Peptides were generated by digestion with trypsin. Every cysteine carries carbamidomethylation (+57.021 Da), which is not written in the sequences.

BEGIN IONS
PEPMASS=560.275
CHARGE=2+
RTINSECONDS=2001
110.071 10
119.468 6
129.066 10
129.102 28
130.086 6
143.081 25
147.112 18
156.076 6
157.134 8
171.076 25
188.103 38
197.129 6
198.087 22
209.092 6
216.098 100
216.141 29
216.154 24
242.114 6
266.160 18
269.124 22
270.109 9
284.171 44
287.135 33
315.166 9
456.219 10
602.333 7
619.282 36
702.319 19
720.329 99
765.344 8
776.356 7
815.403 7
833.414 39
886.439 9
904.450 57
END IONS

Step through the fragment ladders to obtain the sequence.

With a charge of 2+, the precursor at m/z 560.275 amounts to 1118.535 Da as a neutral molecule.

Beginning at water plus a proton (19.018), read the y ions from the C-terminus:
y1 147.112: +128.094 = K
y2 284.171: +137.059 = H
y4 456.219: +172.048 = a gap consistent with D + G
y5 619.282: +163.063 = Y
y6 720.329: +101.047 = T
y7 833.414: +113.085 = L/I
y8 904.450: +71.036 = A
MH+ exceeds the last y ion by 215.09, corresponding to a gap consistent with N + T, or Q + S

b series (read from the N-terminus; start 1.007, a proton):
b2 216.098: +215.091 = a gap consistent with N + T, or Q + S
b3 287.135: +71.037 = A

These steps get as far as <215.091>ALTY<172.048>HK, leaving the gaps open. L stands for leucine or isoleucine, which have the same mass.

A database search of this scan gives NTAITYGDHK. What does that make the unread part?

215.091 Da is NT, whose residues add up to 215.091.
172.048 Da is GD, whose residues add up to 172.048.
The whole peptide comes to 1118.536 Da, against 1118.535 measured.

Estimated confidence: 99%
Peak labels: 110.071 (Imm-H) | 129.102 (y1-H2O) | 130.086 (y1-NH3) | 147.112 (y1) | 188.103 (a2) | 198.087 (b2-H2O) | 216.098 (b2) | 266.160 (y2-H2O) | 269.124 (b3-H2O) | 270.109 (b3-NH3) | 284.171 (y2) | 287.135 (b3) | 456.219 (y4) | 619.282 (y5) | 702.319 (y6-H2O) | 720.329 (y6) | 815.403 (y7-H2O) | 833.414 (y7) | 886.439 (y8-H2O) | 904.450 (y8)